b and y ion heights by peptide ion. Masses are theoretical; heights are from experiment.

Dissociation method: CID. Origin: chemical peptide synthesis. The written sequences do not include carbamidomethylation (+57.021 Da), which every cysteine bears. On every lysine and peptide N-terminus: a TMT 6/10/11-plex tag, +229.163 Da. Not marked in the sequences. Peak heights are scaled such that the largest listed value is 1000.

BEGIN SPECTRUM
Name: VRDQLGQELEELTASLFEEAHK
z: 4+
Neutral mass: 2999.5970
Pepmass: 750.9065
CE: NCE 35
m/z (Th),Int.,annotation
243.174,150,b2++
257.171,120,y2++
292.690,140,y3++
300.687,130,b3++
329.239,30,b1+
330.513,40,y6+++
357.211,70,y4++
364.716,20,b4++
376.276,840,y1+
421.732,150,y5++
449.769,40,b6++
454.580,20,y10+++
485.340,40,b2+
492.275,30,y11+++
495.266,260,y6++
513.335,1000,y2+
535.289,30,y12+++
551.808,110,y7++
578.320,430,b8++
584.372,440,y3+
600.367,140,b3+
615.998,120,y14+++
630.843,180,y9++
634.862,420,b9++
659.012,100,y15+++
681.367,370,y10++
699.383,560,b10++
701.698,180,y16+++
713.414,480,y4+
720.706,230,y17+++
728.425,510,b4+
737.909,230,y11++
758.400,10,y18+++
763.904,920,b11++
801.086,70,y19+++
802.430,210,y12++
820.446,720,b12++
839.429,70,y20+++
841.509,50,b5+
842.457,250,y5+
866.951,340,y13++
870.970,400,b13++
875.783,340,b21+++
891.462,50,y21+++
898.531,110,b6+
906.489,340,b14++
923.493,130,y14++
950.005,320,b15++
988.015,50,y15++
989.525,300,y6+
1006.547,210,b16++
1026.589,100,b7+
1052.044,10,y16++
1080.081,10,b17++
1080.555,280,y17++
1102.609,40,y7+
1144.602,150,b18++
1155.632,30,b8+
1189.641,60,y8+
1201.126,50,y19++
1209.124,240,b19++
1244.642,420,b20++
1258.640,40,y20++
1260.679,30,y9+
1268.716,30,b9+
1361.726,20,y10+
1397.759,20,b10+
1526.801,30,b11+
1639.885,10,b12+
END SPECTRUM

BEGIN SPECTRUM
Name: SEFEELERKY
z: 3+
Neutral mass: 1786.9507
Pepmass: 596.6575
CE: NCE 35
m/z (Th),Int.,annotation
317.202,45,b1+
348.224,364,y3++
412.745,30,y4++
446.245,333,b2+
469.287,1000,y5++
533.808,939,y6++
539.339,303,y2+
625.317,151,b8++
671.864,348,y8++
695.440,76,y3+
722.356,606,b4+
736.385,167,y9++
824.483,30,y4+
851.398,591,b5+
937.567,15,y5+
964.482,91,b6+
1093.525,136,b7+
END SPECTRUM

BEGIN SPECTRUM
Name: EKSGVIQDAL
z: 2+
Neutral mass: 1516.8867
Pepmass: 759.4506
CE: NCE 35
m/z (Th),Int.,annotation
480.300,80,b5++
536.842,70,b6++
600.871,140,b7++
658.377,1000,y6+
693.903,280,b9++
716.471,30,b2+
959.593,50,b5+
1072.677,60,b6+
1200.735,10,b7+
END SPECTRUM

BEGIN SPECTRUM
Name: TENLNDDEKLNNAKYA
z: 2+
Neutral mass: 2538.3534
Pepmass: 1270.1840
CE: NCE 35
m/z (Th),Int.,annotation
460.260,90,b2+
574.303,90,b3+
610.376,120,y3+
681.413,140,y4+
687.387,110,b4+
690.424,50,y8++
754.945,250,y9++
759.396,20,b9++
795.456,160,y5+
801.430,140,b5+
812.459,260,y10++
815.938,40,b10++
869.972,20,y11++
872.960,70,b11++
909.499,200,y6+
916.457,780,b6+
926.994,40,y12++
929.981,80,b12++
965.500,80,b13++
983.536,90,y13++
1022.583,190,y7+
1031.484,1000,b7+
1040.557,180,y14++
1105.079,80,y15++
1144.129,580,b14++
1160.527,210,b8+
1225.660,710,b15++
1379.841,230,y8+
1508.884,670,y9+
1517.785,150,b9+
1623.911,500,y10+
1630.869,140,b10+
1738.938,80,y11+
1744.912,90,b11+
1852.980,60,y12+
1858.955,80,b12+
1929.992,100,b13+
1966.065,30,y13+
END SPECTRUM